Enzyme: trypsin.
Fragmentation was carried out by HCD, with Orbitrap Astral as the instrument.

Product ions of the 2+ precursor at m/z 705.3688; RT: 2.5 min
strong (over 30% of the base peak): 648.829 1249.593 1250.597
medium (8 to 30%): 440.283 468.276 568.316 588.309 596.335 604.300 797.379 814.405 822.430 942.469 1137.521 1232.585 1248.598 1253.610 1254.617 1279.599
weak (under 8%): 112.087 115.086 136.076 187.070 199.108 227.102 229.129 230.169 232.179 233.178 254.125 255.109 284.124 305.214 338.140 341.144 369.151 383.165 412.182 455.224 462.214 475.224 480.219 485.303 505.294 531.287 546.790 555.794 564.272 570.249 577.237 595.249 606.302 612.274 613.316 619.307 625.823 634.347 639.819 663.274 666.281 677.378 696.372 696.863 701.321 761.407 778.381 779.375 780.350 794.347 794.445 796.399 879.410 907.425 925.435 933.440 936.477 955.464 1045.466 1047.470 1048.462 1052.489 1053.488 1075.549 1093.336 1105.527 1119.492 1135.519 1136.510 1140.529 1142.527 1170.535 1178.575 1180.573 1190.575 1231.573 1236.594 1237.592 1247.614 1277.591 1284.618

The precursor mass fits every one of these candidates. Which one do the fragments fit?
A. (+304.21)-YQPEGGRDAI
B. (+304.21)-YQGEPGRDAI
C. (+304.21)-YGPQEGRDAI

A
Ion types: b and y; matched: 11 for A, 9 for B and 7 for C.

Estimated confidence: confident
Peak annotations:
y6: 588.309
b2: 596.335
y8: 814.405
b1: 468.276
b8(2+): 604.300
b4: 822.430
y9: 942.469
a1: 440.283
y8-17: 797.379
intact tag: 305.214
b9(2+): 639.819
y9-17: 925.435
y5: 531.287
precursor-18(2+): 696.372
b7(2+): 546.790
b6: 936.477
internal-PEG: 284.124
precursor-17(2+): 696.863
imm Y: 136.076
internal-QPEG: 412.182
internal-PEGGRD: 612.274
internal-PEGG: 341.144
b7-17: 1075.549
b8-17: 1190.575
y8-18: 796.399
imm R-17: 112.087